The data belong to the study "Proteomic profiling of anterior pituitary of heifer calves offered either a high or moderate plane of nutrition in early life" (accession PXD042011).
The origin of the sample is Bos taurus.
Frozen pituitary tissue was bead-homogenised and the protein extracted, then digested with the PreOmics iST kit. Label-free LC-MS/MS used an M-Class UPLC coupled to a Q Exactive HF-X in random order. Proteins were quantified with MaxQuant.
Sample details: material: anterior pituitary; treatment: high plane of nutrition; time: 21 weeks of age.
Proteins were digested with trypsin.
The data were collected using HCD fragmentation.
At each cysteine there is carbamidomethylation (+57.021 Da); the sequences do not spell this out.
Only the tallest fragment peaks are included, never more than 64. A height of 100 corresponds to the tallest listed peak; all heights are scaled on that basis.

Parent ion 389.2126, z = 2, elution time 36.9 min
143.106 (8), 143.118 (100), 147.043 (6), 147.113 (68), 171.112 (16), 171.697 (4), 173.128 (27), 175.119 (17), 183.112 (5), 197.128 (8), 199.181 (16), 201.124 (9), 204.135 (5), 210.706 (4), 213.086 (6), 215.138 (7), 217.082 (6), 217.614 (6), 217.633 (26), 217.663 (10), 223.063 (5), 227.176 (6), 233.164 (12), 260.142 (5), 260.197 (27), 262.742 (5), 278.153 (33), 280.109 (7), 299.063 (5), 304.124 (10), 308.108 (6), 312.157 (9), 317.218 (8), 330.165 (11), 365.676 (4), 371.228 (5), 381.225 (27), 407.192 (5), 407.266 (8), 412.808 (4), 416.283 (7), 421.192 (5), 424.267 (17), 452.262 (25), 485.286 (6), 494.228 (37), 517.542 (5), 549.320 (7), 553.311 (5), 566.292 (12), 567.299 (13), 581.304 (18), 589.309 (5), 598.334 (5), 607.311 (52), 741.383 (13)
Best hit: GLLSEMK (95%)
Modifications: none
Calculated monoisotopic mass: 776.4102 Da
Error: +0.5 ppm
Bonds covered: 5 of 6
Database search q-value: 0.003
From protein: Solute carrier family 35 member G2 (SLC35G2, Q17QG0)
Residues whose order the peaks leave open: G1-L2
Peaks accounted for: 147.113: y1, 278.153: y2, 407.192: y3, 494.228: y4, 607.311: y5, 171.112: b2, 371.228: b4, 260.142: y2-H2O, 143.118: a2, 173.128: LS-CO internal, 183.112: LS-H2O internal, 199.181: LL-CO internal, 201.124: LS internal, 217.082: SE internal, 227.176: LL internal, 312.157: LSE-H2O internal, 330.165: LSE internal